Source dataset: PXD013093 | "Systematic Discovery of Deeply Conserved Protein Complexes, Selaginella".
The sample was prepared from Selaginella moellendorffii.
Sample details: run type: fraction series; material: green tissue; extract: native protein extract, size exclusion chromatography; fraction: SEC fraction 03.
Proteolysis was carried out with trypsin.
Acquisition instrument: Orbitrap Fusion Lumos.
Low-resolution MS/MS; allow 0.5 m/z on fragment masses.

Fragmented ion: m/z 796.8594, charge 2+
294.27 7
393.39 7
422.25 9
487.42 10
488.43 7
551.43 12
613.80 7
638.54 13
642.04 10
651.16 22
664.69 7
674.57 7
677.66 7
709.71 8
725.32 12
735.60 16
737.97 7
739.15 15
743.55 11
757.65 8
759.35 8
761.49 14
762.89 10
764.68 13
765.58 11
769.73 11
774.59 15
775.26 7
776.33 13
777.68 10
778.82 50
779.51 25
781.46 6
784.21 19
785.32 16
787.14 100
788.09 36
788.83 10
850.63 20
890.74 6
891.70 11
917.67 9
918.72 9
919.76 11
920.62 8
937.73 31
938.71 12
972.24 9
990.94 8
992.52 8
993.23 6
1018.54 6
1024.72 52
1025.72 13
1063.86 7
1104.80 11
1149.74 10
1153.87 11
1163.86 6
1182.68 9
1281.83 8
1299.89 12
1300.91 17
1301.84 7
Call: EYFESSDGGEVVFK
Match confidence: 99%
Lower-ranked matches: none found
Modified residues: none
Elemental formula: C72H101N15O26
Precursor error: +0.0 ppm
Explained intensity: 31%
Bond coverage: 8 of 13
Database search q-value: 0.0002
Observed mass: 1591.704 Da
Ion assignments:
y2 294.27
y3 393.39
b4-H2O 551.43
b5-H2O 638.54
y12++ 651.16
y7 735.60
b6 743.55
y8 850.63
y9 937.73
y9 M+1 938.71
y10 1024.72
y10 M+1 1025.72
y11 1153.87
b11-H2O 1182.68
b12-H2O 1281.83
b12 1299.89
y12 1300.91
y12 M+1 1301.84